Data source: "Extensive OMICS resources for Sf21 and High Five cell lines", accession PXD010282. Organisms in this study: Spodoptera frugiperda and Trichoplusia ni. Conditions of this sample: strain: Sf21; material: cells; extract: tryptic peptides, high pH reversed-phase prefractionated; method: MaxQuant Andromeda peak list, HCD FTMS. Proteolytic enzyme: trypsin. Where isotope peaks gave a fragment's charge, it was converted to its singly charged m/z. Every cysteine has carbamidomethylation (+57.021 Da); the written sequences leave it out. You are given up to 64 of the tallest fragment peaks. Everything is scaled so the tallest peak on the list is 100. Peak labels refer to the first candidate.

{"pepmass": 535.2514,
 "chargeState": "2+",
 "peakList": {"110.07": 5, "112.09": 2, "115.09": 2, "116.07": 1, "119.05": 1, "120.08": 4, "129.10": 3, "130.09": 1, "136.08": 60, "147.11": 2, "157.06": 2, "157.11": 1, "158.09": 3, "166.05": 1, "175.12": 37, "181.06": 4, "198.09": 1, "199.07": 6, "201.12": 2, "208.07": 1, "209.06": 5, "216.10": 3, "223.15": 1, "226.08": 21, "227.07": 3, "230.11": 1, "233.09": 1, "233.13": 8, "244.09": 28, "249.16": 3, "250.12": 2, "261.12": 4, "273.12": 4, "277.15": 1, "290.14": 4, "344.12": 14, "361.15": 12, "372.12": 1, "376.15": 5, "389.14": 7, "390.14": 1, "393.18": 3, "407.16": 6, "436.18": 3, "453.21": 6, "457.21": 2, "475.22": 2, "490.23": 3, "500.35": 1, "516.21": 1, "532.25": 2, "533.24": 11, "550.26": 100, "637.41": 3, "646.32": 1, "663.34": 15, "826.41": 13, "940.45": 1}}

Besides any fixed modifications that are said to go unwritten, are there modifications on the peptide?
No, none.

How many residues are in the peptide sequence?
8 residues long.

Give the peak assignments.
112.09: Imm-R-NH3, 136.08: Imm-Y, 157.11: y1-H2O, 158.09: y1-NH3, 175.12: y1, 216.10: a2, 226.08: b2-H2O, 227.07: b2-NH3, 233.13: int. PY-CO, 244.09: b2, 249.16: int. YL-CO, 261.12: int. PY, 273.12: y2-NH3, 277.15: int. YL, 290.14: y2, 376.15: int. PYD, 389.14: b3-H2O, 407.16: b3, 436.18: y3-NH3, 453.21: y3, 532.25: y4-H2O, 533.24: y4-NH3, 550.26: y4, 646.32: y5-NH3, 663.34: y5, 826.41: y6, 940.45: y7

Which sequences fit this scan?
ENYLPYDR
Conf.: 0.99
Competing matches: none

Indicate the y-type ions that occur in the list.
y1, y2, y3, y4, y5, y6 and y7.

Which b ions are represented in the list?
b2 and b3.